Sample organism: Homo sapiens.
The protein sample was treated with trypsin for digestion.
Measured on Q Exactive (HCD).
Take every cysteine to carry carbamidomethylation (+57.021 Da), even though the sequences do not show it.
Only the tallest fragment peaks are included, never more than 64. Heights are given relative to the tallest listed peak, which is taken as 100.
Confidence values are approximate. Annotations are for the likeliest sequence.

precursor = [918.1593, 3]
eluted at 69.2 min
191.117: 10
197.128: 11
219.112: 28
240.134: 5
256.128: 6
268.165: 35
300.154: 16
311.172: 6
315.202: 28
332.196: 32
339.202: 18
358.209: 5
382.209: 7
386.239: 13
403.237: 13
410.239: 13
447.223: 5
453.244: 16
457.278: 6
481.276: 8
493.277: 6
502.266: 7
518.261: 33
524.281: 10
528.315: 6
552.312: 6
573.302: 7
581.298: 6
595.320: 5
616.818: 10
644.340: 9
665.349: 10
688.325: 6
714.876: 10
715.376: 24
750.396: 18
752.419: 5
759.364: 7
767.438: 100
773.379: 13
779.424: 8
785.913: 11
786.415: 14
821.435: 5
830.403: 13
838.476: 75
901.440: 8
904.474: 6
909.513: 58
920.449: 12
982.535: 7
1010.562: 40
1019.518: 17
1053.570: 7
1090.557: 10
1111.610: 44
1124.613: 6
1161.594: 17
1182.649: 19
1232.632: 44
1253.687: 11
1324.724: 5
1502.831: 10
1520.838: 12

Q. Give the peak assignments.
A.
315.202  y3 +PAK
386.239  y4 +A
457.278  y5 +A
528.315  y6 +A
767.438  y9 +PAA
838.476  y10 +A
909.513  y11 +A
1010.562  y12 +T
1111.610  y13 +T
1182.649  y14 +A
1253.687  y15 +A
1324.724  y16 +A
1520.838  y18 +PV
219.112  b2 +AF
332.196  b3 +L
403.237  b4 +A
518.261  b5 +D
773.379  b8 +PSA
920.449  b9 +F
1019.518  b10 +V
1090.557  b11 +A
1161.594  b12 +A
1232.632  b13 +A
1502.831  y18-H2O
752.419  y18-NH3++
191.117  a2
197.128  int(PV)
240.134  int(AAP)
256.128  int(PSA)
268.165  int(APV)
300.154  int(LAD)
311.172  int(AAAP)
339.202  int(AAPV)
382.209  int(PAAAA)
410.239  int(PVAAA)
447.223  int(FLAD)
453.244  int(PAAAAA)
502.266  int(PSAFV)
573.302  int(PSAFVA)

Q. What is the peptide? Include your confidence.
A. AFLADPSAFVAAAPVAAATTAAPAAAAAPAK
Estimated probability: 99%
Next best: none

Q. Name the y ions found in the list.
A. y3, y4, y5, y6, y9, y10, y11, y12, y13, y14, y15, y16 and y18.

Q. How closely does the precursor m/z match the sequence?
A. The calculated m/z equals 918.1605; accordingly, the error equals -1.3 ppm.

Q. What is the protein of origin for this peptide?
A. Large ribosomal subunit protein uL10 (RPLP0, P05388), residues 267 to 297.

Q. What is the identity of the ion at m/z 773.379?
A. m/z 773.379 is labelled b8, which refers to the first 8 residues (AFLADPSA), charge 1+.